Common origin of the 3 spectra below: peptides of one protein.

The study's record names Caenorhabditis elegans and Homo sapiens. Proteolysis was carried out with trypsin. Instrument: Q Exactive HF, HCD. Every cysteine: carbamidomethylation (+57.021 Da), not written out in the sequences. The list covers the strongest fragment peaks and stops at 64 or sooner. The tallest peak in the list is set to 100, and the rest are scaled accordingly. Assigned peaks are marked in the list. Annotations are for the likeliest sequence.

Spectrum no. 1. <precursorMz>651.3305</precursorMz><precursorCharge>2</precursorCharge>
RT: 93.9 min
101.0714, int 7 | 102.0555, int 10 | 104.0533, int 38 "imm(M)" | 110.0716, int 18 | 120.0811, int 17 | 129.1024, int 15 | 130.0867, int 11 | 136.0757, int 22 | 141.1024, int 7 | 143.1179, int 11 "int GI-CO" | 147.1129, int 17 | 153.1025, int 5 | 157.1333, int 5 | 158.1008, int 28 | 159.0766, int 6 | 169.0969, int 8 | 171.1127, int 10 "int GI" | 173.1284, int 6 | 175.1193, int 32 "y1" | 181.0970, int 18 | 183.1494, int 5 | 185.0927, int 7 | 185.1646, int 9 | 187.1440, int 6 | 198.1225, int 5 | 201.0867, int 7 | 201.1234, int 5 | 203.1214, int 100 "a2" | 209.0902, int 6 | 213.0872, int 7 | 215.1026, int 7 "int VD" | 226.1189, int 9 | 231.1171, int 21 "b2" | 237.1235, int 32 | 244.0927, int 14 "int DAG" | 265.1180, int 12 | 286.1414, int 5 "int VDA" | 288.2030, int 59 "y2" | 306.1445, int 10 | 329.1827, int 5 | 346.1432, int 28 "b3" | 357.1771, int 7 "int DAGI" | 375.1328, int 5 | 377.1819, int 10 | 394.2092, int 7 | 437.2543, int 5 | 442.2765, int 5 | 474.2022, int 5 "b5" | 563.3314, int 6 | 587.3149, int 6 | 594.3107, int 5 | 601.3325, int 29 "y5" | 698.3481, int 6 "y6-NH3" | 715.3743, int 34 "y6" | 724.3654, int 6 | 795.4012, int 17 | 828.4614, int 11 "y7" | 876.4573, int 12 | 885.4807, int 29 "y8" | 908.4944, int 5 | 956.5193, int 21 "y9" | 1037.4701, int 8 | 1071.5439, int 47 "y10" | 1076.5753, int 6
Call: MVDAGINPTDLR
Assignment confidence: 99%

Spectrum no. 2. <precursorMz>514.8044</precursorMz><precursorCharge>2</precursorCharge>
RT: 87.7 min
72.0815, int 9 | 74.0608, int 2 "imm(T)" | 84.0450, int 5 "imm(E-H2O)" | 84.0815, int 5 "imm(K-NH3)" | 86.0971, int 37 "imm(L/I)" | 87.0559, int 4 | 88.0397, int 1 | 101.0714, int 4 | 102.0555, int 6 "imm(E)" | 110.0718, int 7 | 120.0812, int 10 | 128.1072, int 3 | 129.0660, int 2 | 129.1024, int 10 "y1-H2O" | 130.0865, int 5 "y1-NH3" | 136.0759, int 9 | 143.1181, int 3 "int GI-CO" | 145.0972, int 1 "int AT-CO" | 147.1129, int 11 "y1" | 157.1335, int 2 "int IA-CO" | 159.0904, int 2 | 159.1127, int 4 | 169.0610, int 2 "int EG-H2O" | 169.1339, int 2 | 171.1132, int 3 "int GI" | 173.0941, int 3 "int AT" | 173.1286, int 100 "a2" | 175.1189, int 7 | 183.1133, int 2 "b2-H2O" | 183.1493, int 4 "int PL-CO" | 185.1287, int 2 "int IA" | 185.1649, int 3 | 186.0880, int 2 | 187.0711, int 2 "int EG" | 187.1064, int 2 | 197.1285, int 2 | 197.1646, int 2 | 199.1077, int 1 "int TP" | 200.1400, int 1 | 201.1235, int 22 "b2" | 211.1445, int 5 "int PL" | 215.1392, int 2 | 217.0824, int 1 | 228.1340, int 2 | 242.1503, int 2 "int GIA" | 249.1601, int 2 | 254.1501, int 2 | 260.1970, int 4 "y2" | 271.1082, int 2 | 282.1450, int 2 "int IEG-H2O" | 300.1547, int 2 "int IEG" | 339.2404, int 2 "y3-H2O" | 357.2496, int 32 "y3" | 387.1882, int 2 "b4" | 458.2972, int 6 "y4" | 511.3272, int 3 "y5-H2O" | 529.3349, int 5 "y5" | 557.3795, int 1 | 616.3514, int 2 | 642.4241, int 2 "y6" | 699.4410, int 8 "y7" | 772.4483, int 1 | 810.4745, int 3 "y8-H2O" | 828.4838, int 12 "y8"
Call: SIEGIATPLK
Assignment confidence: 99%

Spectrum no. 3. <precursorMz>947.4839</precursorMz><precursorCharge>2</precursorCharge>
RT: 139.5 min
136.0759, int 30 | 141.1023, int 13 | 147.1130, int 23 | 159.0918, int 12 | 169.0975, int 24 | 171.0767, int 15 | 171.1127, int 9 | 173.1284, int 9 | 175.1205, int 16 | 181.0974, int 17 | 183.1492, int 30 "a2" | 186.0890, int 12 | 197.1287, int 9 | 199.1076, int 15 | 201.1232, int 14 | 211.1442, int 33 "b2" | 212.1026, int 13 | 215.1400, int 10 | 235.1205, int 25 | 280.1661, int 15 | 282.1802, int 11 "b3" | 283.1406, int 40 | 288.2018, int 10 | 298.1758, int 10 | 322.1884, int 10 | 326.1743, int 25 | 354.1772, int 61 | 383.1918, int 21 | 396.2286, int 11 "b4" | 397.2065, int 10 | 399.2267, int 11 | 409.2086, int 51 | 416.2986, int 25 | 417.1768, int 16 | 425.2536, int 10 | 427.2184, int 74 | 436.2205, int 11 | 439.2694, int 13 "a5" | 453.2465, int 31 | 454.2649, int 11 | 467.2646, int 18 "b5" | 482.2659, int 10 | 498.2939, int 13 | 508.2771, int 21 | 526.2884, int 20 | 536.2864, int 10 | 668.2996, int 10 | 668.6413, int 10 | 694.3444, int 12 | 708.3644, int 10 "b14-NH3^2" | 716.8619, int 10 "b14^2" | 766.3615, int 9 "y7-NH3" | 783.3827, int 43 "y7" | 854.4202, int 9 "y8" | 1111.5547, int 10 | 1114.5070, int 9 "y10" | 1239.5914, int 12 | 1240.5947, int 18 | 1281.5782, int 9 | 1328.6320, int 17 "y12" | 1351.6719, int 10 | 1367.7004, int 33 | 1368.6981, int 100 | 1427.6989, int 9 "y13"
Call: IPANAVTIEMAPHSLMQA
Assignment confidence: 99%

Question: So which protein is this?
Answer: Fatty acid synthase (fasn-1, P91871, Caenorhabditis elegans).